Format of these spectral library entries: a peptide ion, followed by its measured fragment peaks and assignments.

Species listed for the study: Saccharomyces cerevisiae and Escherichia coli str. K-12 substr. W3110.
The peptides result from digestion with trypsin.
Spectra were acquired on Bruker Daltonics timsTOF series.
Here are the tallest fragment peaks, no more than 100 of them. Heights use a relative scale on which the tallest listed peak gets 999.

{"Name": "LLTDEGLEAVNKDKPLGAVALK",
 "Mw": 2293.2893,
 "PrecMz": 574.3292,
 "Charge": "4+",
 "ions": [[216.091, 91], [244.133, 122], [244.140, 87], [245.075, 101], [300.150, 280], [302.091, 89], [320.149, 92], [321.716, 94], [328.220, 92, "b3"], [331.229, 183, "y3"], [411.185, 81], [415.183, 96, "internal DEGL"], [417.247, 119], [422.204, 82], [431.727, 111], [438.272, 132, "internal PLGAV"], [439.227, 80], [448.258, 83], [456.224, 118], [458.756, 152], [486.263, 193, "internal NKDK"], [488.243, 92], [490.248, 104], [510.254, 87], [516.228, 126], [518.174, 91], [529.277, 82], [530.114, 97], [536.275, 188], [547.283, 104], [556.325, 144], [558.359, 144, "y6"], [561.857, 80], [565.803, 82], [570.855, 95], [582.329, 182], [599.260, 93], [601.316, 86], [611.303, 85, "b6-H2O"], [619.374, 80], [627.386, 134, "y12²⁺"], [627.886, 395], [630.321, 223], [646.276, 109], [647.375, 94], [649.318, 102], [653.657, 86], [656.369, 201, "y19³⁺"], [672.444, 129], [676.910, 149, "y13²⁺"], [681.385, 199], [682.420, 82], [684.045, 125], [691.350, 95, "b13-NH3²⁺"], [694.316, 164], [694.380, 84], [721.856, 86], [724.388, 134, "b7-H2O"], [728.369, 179], [750.491, 122], [753.432, 101], [768.402, 116], [768.498, 999, "y8"], [784.414, 174], [807.400, 85], [811.426, 89], [823.444, 82], [843.453, 95], [873.367, 87], [881.537, 101], [884.426, 110], [889.364, 89], [896.596, 95, "y9"], [909.019, 95], [918.022, 94, "y18-NH3²⁺"], [923.530, 162], [926.512, 132], [927.031, 120], [947.527, 116], [989.531, 219], [997.557, 93], [1011.618, 119, "y10"], [1022.605, 151], [1131.554, 162], [1139.713, 120, "y11"], [1178.654, 85], [1240.727, 120], [1253.753, 200, "y12"], [1423.863, 351, "y14"], [1534.885, 188, "y15-H2O"], [1552.904, 656, "y15"], [1582.809, 168], [1665.988, 235, "y16"], [1723.011, 579, "y17"], [1809.921, 128], [1850.060, 80], [1862.020, 106], [1967.076, 274, "y19"], [1988.123, 313], [2231.026, 184]]}
Certainty: 0.99